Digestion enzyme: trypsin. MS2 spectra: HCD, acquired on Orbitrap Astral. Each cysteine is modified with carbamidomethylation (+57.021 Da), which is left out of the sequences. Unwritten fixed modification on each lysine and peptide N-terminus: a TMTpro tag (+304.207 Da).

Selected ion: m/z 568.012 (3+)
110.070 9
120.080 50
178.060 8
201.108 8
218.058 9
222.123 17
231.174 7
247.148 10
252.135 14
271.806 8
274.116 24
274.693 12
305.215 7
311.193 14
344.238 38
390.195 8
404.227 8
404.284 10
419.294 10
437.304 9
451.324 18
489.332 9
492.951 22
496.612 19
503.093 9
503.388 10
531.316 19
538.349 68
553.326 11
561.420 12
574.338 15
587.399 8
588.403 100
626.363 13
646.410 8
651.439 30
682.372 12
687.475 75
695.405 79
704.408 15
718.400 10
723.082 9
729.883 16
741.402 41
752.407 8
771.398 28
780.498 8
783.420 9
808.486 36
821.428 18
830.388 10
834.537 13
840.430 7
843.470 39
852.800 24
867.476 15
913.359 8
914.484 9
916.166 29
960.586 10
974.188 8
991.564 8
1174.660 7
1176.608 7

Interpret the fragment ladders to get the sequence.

The precursor ion (m/z 568.012, charge 3+) has a neutral mass of 1701.014 Da.

y series from the C-terminal end, starting value H2O + H+ (19.018):
y1 451.324: +432.306 = K(+304.21)
y2 538.349: +87.025 = S
y3 651.439: +113.090 = L/I
From the final y ion to the whole peptide (MH+): 1050.58 = an open gap

b ions read from the N-terminal end; the starting point is a proton (1.007):
b2 489.332: +488.325 = possibly A + L/I, after taking off the terminal +304.21
b3 588.403: +99.071 = V
b4 687.475: +99.072 = V
b5 834.537: +147.062 = F

Given the precursor mass, the b ion at 834.537 and the y ion at 651.439 break bonds that are 217.05 apart: possibly C(+57.02) + G

Combined: [488.325 Da]VVF[217.05 Da]LSK. These steps give only the mass of each gap. L is written for L/I.

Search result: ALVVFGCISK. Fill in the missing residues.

488.325 Da is (+304.21)-AL, whose residues add up to 488.328.
217.05 Da is GC(+57.02), whose residues add up to 217.052.
The whole peptide comes to 1701.014 Da, against 1701.014 measured.

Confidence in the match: 99%
Marked peaks:
| m/z | ion |
|---|---|
| 588.403 | b3 |
| 687.475 | b4 |
| 538.349 | y2 |
| 120.080 | F immonium |
| 651.439 | y3 |
| 451.324 | y1 |
| 834.537 | b5 |
| 489.332 | b2 |
| 305.215 | cleaved tag |